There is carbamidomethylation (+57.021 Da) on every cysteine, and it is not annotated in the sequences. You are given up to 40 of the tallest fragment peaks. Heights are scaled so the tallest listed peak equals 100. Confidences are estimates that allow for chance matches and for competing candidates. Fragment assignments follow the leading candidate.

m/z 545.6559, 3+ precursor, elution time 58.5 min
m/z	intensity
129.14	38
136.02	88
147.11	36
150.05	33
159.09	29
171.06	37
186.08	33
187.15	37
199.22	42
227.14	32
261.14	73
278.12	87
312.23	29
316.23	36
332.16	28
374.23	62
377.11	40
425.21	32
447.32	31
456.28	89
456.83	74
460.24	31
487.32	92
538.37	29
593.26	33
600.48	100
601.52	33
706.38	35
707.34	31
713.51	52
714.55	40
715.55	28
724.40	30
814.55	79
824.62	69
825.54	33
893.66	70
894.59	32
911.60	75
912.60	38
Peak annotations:
  147.11 y1 +K
  261.14 y2 +N
  374.23 y3 +L
  487.32 y4 +L
  600.48 y5 +I
  713.51 y6 +L
  814.55 y7 +T
  911.60 y8 +P
  456.28 y8++
  278.12 b2 +YN
  377.11 b3 +V
  724.40 b6 +FSI
  129.14 y1-H2O
  593.26 b5-H2O
  706.38 b6-H2O
  136.02 Y immonium
  601.52 y5 isotope
  912.60 y8 isotope
Top candidate: YNVFSIPTLILLNK - firm
PTMs: none; Molecular formula: C79H127N17O20; Monoisotopic mass: 1633.9443 Da; Matched intensity: 56%; Cleavages seen: 10 of 13; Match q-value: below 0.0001; Species: Nitrosopumilus maritimus

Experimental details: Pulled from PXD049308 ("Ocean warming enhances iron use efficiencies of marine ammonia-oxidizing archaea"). The biological material was derived from Nitrosopumilus maritimus SCM1. Cleaved with trypsin. The mass spectrometer used for acquisition was Orbitrap Fusion. Fragment masses are of low resolution, good to about 0.5 m/z.